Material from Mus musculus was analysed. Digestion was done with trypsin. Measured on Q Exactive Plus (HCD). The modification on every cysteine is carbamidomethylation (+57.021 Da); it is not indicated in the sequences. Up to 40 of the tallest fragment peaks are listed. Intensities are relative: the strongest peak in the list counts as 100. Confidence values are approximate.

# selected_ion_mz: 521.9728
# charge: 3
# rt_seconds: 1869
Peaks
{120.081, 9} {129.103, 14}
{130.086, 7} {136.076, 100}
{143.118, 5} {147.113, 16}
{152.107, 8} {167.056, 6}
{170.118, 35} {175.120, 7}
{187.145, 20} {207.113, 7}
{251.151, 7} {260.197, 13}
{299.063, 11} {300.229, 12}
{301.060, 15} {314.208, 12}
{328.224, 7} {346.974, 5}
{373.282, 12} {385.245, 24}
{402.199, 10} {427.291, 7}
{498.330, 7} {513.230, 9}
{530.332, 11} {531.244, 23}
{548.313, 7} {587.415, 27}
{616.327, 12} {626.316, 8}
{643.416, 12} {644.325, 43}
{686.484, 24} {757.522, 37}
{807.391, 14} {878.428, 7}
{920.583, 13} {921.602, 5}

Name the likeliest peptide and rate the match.
KGTDELYAVK[hydroxyisobutyryl]ILK
Probability correct: 90%

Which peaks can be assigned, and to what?
immonium Y 136.076, b6 644.325, y6 757.522, y4 587.415, AVK[hydroxyisobutyryl] internal 385.245, y5 686.484, b5 531.244, y3²⁺ 187.145, y1 147.113, b7 807.391, y1-H2O 129.103, y7 920.583, y2 260.197, K[hydroxyisobutyryl]I-CO internal 300.229, y3 373.282, VK[hydroxyisobutyryl] internal 314.208, b4 402.199, b5-H2O 513.230, b6-H2O 626.316, VK[hydroxyisobutyryl]I internal 427.291, b8 878.428, y1-NH3 130.086, YAVK[hydroxyisobutyryl] internal 548.313, AVK[hydroxyisobutyryl]I internal 498.330, K[hydroxyisobutyryl]I internal 328.224

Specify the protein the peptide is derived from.
Protein kinase C beta type (Prkcb, P68404), residues 362 to 374.